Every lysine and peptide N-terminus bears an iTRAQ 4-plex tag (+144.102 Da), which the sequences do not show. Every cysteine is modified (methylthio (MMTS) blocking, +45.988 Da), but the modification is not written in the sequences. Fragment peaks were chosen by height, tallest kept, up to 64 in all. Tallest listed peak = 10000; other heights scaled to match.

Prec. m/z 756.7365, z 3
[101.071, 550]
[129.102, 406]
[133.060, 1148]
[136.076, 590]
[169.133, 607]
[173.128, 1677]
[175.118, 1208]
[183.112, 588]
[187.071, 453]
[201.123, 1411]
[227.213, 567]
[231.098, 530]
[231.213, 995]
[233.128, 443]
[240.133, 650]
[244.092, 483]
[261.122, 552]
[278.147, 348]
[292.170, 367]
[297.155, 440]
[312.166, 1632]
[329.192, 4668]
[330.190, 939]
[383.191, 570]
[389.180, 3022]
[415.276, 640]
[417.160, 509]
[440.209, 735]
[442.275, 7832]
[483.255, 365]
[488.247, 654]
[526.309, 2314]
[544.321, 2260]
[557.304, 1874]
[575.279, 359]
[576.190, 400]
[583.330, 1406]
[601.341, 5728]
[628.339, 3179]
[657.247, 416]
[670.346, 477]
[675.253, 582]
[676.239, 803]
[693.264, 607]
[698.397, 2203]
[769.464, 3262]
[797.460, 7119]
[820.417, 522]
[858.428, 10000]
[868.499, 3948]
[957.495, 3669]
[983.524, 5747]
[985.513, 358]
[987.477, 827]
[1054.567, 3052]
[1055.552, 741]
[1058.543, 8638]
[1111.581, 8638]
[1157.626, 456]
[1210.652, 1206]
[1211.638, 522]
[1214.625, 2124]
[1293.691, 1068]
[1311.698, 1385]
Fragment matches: Q immonium at 101.071, int. VT-CO at 173.128, y1 at 175.118, int. VT-H2O at 183.112, int. AD at 187.071, int. VT at 201.123, int. TE at 231.098, int. DAG at 244.092, y3-NH3 at 312.166, y3 at 329.192, b2 at 330.190, int. PVAD at 383.191, a3 at 415.276, int. TEAD at 417.160, y4 at 442.275, b4-H2O at 526.309, b4 at 544.321, y5 at 557.304, b5-H2O at 583.330, b5 at 601.341, y6 at 628.339, b6 at 698.397, a7 at 769.464, b7 at 797.460, y8 at 858.428, b8 at 868.499, y9 at 957.495, b9 at 983.524, b10 at 1054.567, y10 at 1058.543, b11 at 1111.581, b12 at 1210.652, y12 at 1214.625, b13-H2O at 1293.691, b13 at 1311.698
Candidate: GQLTGPVADAGVTVTEADLPGR (0.99)
Modified residues: only the fixed ones; Theoretical neutral mass: 2267.1879 Da; Precursor mass error: -0.1 ppm; Share of listed intensity explained: 84%; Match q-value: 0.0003

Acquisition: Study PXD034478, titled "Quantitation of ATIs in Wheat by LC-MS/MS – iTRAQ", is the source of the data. Species listed for the study: Triticum aestivum and Triticum turgidum subsp. durum. Amylase/trypsin inhibitors (ATIs) were silenced in common wheat (Bobwhite, by RNAi) and durum wheat (Svevo, by CRISPR-Cas9 editing), and controls and silenced lines were compared by several LC-MS/MS quantitation approaches. In this iTRAQ dataset each durum or common wheat repetition combined the control cultivar (two channels) and one silenced line (two channels) in a 4-plex, fractionated into 12 high-pH fractions. Sample details: material: wholemeal flour (grain); extract: total extractable protein (50% 1-propanol, Tris-HCl, DTT), tryptic peptides; itraq mix: control cultivar (114, 116) and ATI-silenced line (115, 117). Proteins were subjected to digestion with trypsin. MS instrument: Q Exactive HF.